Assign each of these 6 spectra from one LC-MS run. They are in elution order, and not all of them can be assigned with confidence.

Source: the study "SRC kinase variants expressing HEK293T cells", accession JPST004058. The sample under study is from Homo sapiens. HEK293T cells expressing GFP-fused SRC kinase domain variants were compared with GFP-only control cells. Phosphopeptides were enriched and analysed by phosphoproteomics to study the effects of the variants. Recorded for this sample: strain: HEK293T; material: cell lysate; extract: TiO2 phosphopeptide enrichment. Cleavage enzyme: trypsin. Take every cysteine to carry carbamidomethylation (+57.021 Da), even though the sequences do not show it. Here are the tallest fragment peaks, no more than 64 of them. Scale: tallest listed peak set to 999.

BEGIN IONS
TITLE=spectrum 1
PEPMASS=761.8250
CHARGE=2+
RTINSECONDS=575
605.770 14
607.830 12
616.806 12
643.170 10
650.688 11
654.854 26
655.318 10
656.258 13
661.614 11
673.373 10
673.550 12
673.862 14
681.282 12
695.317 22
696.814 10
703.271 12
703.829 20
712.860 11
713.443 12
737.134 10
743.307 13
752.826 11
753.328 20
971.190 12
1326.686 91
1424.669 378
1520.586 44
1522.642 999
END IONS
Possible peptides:
1. DRANS(ph)TQSRLS(ph)K (20%)
2. DRANS(ph)TQS(ph)RLSK (10%)
3. DRANSTQS(ph)RLS(ph)K (10%)
4. DRANST(ph)QSRLS(ph)K (10%)
Matched peaks (first sequence):
y11-H3PO4²⁺	655.318
y11-H2O²⁺	695.317
p-H2O²⁺	752.826
p	1522.642

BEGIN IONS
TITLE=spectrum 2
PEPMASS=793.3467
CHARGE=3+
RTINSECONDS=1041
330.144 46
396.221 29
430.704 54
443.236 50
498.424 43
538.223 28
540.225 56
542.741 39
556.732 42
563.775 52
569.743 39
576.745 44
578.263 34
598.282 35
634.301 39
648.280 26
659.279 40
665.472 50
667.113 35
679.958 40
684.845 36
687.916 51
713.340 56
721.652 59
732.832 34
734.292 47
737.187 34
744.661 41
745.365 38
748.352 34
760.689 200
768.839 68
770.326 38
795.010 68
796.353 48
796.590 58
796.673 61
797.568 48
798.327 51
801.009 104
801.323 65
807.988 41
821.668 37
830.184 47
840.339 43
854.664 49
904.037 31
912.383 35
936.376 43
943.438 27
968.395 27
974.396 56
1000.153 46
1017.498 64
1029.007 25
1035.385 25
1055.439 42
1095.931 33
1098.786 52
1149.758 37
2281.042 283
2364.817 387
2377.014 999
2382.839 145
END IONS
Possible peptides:
1. APVQPQQS(ph)PAAAPGGTDEKPS(ph)GK (55%)
2. APVQPQQS(ph)PAAAPGGT(ph)DEKPSGK (5%)
Matched peaks (first sequence):
y7	840.339
y10	1055.439
y11²⁺	576.745
b4	396.221
y5-H2O	578.263
p-H3PO4³⁺	760.689

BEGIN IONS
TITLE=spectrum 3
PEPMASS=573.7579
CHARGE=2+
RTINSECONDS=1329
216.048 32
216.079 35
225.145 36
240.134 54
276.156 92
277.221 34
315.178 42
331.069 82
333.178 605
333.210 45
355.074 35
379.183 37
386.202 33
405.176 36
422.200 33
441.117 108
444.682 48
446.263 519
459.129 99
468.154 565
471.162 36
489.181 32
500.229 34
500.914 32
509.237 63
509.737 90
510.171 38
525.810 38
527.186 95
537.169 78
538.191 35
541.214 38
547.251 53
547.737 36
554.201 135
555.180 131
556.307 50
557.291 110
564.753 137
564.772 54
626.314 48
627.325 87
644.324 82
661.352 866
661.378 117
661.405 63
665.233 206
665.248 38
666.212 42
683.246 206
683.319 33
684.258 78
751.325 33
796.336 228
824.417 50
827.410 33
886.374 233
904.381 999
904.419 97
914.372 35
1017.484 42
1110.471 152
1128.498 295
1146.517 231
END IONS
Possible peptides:
1. ELY(ph)SQLGEK (99%)
Modifications: phosphorylation on Y3; Intensity explained: 67%; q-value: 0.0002; Taxon: Homo sapiens
Matched peaks:
y2	276.156
y3	333.178
y4	446.263
y6	661.352
y7	904.381
y8²⁺	509.237
y5-H2O	556.307
y5-NH3	557.291
y6-NH3	644.324
y7-H2O	886.374
y8-H2O²⁺	500.229
b3-H2O	468.154
b4-H2O	555.180
b5-H2O	683.246
b6-H2O	796.336
p-H2O²⁺	564.753
p	1146.517
internal Y(ph)S	331.069
internal SQLG	386.202
internal Y(ph)SQ-H2O	441.117
internal Y(ph)SQ	459.129

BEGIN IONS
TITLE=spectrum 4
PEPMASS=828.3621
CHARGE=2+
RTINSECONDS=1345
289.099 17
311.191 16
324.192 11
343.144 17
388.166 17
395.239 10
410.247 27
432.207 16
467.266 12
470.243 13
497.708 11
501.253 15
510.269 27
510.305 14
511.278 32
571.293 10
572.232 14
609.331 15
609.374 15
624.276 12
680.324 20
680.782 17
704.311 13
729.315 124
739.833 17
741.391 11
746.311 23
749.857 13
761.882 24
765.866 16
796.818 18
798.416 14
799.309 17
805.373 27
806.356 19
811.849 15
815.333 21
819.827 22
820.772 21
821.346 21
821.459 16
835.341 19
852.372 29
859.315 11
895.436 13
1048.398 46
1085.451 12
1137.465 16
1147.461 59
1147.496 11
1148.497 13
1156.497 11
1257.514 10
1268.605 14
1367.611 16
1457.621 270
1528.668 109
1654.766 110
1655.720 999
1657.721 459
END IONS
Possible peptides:
1. CQVIY(ph)NGGITGHEK (90%)
Modifications: phosphorylation on Y5; Intensity explained: 6%; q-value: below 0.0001; Taxon: Homo sapiens
Matched peaks:
y4	470.243
y5	571.293
y7	741.391
y8	798.416
y12	1367.611
b2	289.099
b3	388.166
b4	501.253
b9	1085.451
y9-NH3	895.436
y10-H2O	1137.465
y13-NH3²⁺	739.833
b13-H2O²⁺	746.311

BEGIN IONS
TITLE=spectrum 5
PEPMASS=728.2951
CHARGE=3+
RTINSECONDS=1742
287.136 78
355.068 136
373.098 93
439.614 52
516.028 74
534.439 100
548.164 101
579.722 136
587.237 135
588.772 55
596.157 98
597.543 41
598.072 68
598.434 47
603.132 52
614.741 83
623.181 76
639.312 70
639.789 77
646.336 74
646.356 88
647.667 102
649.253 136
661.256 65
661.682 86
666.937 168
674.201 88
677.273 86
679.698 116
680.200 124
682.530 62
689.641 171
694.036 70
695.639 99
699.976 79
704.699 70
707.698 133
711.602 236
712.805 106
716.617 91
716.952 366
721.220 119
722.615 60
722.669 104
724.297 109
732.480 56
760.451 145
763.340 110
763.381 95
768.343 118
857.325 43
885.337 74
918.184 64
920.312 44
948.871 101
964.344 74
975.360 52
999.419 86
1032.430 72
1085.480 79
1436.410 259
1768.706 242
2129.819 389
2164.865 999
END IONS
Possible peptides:
1. QGTQY(ph)TFSSIEREEY(ph)GK (75%)
2. QGTQY(ph)TFS(ph)SIEREEYGK (5%)
3. QGTQY(ph)TFSS(ph)IEREEYGK (5%)
Taxon: Homo sapiens
Matched peaks (first sequence):
y11²⁺	712.805
y12²⁺	763.340
y13	1768.706
y14²⁺	948.871
y15²⁺	999.419
b3	287.136
y8-H2O	1085.480
y9-NH3²⁺	587.237
b8-H2O	975.360
p-H3PO4³⁺	695.639
p-NH3³⁺	722.615

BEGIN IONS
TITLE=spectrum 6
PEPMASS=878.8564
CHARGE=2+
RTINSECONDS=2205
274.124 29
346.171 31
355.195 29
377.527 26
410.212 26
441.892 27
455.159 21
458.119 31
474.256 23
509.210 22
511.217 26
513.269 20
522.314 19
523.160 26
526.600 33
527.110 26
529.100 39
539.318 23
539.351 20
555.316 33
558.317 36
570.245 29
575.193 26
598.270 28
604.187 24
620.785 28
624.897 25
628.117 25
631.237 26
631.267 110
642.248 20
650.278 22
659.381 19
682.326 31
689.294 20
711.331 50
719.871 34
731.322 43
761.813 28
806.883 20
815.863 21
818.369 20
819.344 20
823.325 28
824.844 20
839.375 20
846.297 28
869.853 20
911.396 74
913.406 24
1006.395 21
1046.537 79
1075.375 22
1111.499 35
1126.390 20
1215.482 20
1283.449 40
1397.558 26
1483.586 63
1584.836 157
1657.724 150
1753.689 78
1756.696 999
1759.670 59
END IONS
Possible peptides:
1. LCSLY(ph)ENDCIFDK (90%)
Modifications: phosphorylation on Y5; Intensity explained: 41%; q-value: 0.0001
Matched peaks:
y5	682.326
y7	911.396
y9	1283.449
y9²⁺	642.248
y11	1483.586
b2	274.124
b6	846.297
b8	1075.375
p-H2O²⁺	869.853
p	1756.696